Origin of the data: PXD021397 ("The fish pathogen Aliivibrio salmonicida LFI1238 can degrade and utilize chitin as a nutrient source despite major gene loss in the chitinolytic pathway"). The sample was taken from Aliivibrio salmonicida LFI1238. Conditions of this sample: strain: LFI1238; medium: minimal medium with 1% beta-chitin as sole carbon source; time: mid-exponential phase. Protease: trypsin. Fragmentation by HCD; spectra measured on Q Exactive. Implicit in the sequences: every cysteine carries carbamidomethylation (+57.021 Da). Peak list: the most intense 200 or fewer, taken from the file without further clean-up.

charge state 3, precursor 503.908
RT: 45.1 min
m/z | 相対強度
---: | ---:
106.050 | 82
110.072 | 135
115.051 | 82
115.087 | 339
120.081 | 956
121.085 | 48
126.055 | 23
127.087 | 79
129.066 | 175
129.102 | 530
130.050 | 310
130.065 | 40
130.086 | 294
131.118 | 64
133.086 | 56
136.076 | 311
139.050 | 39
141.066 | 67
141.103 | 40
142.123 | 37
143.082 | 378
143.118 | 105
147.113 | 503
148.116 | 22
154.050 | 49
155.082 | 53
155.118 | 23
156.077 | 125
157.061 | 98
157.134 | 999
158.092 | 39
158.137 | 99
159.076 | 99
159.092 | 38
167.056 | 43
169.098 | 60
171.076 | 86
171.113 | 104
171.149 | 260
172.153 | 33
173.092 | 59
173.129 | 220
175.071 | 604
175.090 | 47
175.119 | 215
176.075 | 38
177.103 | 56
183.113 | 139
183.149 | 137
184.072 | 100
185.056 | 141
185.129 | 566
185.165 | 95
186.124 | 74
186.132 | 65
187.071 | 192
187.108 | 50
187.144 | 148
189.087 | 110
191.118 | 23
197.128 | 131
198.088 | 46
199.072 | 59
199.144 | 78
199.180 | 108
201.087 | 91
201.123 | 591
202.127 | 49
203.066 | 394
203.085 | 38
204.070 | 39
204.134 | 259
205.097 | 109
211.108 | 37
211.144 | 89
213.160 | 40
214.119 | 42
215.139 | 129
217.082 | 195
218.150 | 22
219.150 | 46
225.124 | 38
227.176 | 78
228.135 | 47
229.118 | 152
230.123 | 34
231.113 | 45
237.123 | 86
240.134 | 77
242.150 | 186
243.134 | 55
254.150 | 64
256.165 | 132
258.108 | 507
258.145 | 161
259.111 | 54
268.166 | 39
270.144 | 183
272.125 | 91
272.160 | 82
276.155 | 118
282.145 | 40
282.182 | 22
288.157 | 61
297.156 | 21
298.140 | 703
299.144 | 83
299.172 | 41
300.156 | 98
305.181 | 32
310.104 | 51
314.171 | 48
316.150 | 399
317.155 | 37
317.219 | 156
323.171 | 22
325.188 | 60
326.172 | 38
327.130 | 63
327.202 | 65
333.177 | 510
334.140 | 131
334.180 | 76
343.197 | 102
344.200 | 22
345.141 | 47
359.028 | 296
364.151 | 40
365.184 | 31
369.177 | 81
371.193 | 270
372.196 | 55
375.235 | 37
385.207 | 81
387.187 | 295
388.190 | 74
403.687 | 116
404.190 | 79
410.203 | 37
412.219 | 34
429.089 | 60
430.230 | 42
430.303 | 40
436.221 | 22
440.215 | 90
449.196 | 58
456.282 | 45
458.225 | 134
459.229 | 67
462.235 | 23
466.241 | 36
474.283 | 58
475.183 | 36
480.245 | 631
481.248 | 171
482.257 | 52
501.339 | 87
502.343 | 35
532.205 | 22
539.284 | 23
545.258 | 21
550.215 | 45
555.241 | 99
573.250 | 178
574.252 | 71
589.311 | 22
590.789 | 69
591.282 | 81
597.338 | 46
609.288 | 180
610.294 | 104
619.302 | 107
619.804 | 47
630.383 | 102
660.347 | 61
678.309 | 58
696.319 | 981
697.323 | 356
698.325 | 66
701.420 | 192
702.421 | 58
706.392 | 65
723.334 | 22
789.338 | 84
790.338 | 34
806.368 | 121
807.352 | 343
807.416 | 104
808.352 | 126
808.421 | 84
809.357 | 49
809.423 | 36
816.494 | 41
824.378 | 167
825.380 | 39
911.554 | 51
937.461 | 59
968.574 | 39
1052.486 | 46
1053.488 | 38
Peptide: DSLAADLQSEFGEK (firm)
Mods: none | Formula: C64H100N16O26 | Calculated monoisotopic mass: 1508.6995 Da | Share of listed intensity explained: 59% | Bonds covered: 12 of 13 | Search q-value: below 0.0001 | Source protein: Lysine--tRNA ligase (lysS, B6EMX2) | Residues: 39-52 | Neutral mass: 1508.702 Da
Annotation: int. AA-CO 115.087 | imm F 120.081 | imm F+i 121.085 | y1-H2O 129.102 | y1-NH3 130.086 | int. AA 143.082 | y1 147.113 | y1+i 148.116 | int. AD-CO 159.076 | int. SL-CO 173.129 | a2 175.071 | a2+i 176.075 | int. FG-CO 177.103 | int. SL-H2O 183.113 | b2-H2O 185.056 | int. AD 187.071 | int. SE-CO 189.087 | int. SE-H2O 199.072 | int. SL 201.123 | int. SL+i 202.127 | b2 203.066 | b2+i 204.070 | int. FG 205.097 | int. SE 217.082 | int. DL 229.118 | int. DL+i 230.123 | int. LQ 242.150 | int. SLA-H2O 254.150 | int. AAD 258.108 | y2-H2O 258.145 | int. AAD+i 259.111 | int. SLA 272.160 | y2 276.155 | a3 288.157 | b3-H2O 298.140 | b3-H2O+i 299.144 | int. ADL 300.156 | b3 316.150 | b3+i 317.155 | int. QSE-H2O 327.130 | y3 333.177 | int. EFG 334.140 | y3+i 334.180 | int. SLAA 343.197 | int. SLAA+i 344.200 | int. QSE 345.141 | int. SEF 364.151 | b4-H2O 369.177 | int. LAAD 371.193 | int. LAAD+i 372.196 | b4 387.187 | b4+i 388.190 | y7-H2O(2+) 403.687 | y7-H2O(2+)+i 404.190 | a5 430.230 | b5-H2O 440.215 | b5 458.225 | b5+i 459.229 | y4-H2O 462.235 | y4 480.245 | y4+i 481.248 | a6 545.258 | b6-H2O 555.241 | b6 573.250 | b6+i 574.252 | y5-H2O 591.282 | y5 609.288 | y5+i 610.294 | y6-H2O 678.309 | y6 696.319 | y6+i 697.323 | y6+2i 698.325 | y7-H2O 806.368 | y7-NH3 807.352 | y7-NH3+i 808.352 | y7-NH3+2i 809.357 | y7 824.378 | y7+i 825.380 | y8 937.461 | y9 1052.486 | y9+i 1053.488
Further peaks fit a co-eluting peptide: AIAAVNGPIAEALIGK, charge 3, m/z 503.30; its peaks: b2 185.129 | y2 204.134 | b3 256.165 | y3 317.219 | b4 327.202 | y4 430.303 | y5 501.339 | b7 597.338 | y6 630.383 | y7 701.420 | y9 911.554 | y10 968.574